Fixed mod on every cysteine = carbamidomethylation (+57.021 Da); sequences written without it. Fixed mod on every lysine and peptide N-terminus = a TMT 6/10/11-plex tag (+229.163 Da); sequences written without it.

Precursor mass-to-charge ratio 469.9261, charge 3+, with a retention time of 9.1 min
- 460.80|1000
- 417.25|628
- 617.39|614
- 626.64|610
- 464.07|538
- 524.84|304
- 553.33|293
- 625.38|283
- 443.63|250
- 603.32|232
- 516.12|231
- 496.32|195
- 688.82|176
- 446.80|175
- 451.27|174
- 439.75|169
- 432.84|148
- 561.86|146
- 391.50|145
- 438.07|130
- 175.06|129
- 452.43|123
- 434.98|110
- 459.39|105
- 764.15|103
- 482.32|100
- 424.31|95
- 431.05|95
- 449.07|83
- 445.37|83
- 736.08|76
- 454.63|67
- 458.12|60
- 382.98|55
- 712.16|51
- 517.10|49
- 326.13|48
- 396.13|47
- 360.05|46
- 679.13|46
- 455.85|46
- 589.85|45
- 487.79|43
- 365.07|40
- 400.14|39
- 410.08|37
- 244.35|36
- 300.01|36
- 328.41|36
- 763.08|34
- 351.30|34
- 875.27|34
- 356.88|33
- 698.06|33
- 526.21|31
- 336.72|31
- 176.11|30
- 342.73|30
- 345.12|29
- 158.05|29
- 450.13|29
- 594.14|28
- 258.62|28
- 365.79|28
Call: SR[Methyl]GQGYVGGQR (prob. 85%)
Molecular formula: C56[13C]4H99N20[15N]O18
Calculated monoisotopic mass: 1406.7581 Da
Mass error: -1.2 ppm
Explained intensity: 49%
Bond coverage: 7 of 10
Residues whose order the peaks leave open: S1-R2, Q4-Y6
Peak annotations: y1 = 175.06, y3 = 360.05, y4 = 417.25, y5²⁺ = 258.62, y8²⁺ = 432.84, y9²⁺ = 460.80, b6²⁺ = 446.80, b7²⁺ = 496.32, b8²⁺ = 524.84, b9²⁺ = 553.33, b10²⁺ = 617.39, y1-NH3 = 158.05, y4-NH3 = 400.14, b3-H2O = 526.21, a2 = 459.39, p-H2O³⁺ = 464.07

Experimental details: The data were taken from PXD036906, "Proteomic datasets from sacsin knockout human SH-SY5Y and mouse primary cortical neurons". The sample under study is from Mus musculus. The proteins had been digested by trypsin. For these spectra the fragmentation method was CID. Expect fragment mass errors of up to 0.5 m/z.